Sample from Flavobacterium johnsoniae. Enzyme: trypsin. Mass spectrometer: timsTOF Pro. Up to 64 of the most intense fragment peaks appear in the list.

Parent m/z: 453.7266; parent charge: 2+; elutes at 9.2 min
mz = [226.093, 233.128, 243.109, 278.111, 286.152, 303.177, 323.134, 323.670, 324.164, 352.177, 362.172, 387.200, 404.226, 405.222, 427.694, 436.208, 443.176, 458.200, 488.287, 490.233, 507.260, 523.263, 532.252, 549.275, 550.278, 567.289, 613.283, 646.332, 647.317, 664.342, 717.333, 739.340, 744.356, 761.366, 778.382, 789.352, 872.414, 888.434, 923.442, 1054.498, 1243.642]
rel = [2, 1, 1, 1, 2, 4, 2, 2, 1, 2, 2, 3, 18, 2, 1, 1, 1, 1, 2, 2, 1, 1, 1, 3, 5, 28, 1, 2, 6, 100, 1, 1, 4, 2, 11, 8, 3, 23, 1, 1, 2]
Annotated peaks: 243.109 is b2, 286.152 is y2-NH3, 303.177 is y2, 323.134 is b3-NH3, 323.670 is y5-H2O²⁺, 324.164 is y5-NH3²⁺, 362.172 is int. PYT, 387.200 is y3-NH3, 404.226 is y3, 490.233 is int. PYTQ, 549.275 is y4-H2O, 567.289 is y4, 646.332 is y5-H2O, 647.317 is y5-NH3, 664.342 is y5, 778.382 is y6
Best match: QNPYTQR
Confidence: 99%
Next best: none found
PTMs: none
Chemical formula: C38H59N13O13
Mass error: +3.4 ppm
Share of listed intensity explained: 73%
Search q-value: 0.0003
Neutral mass: 905.439 Da
Residues whose order the peaks leave open: Q6-R7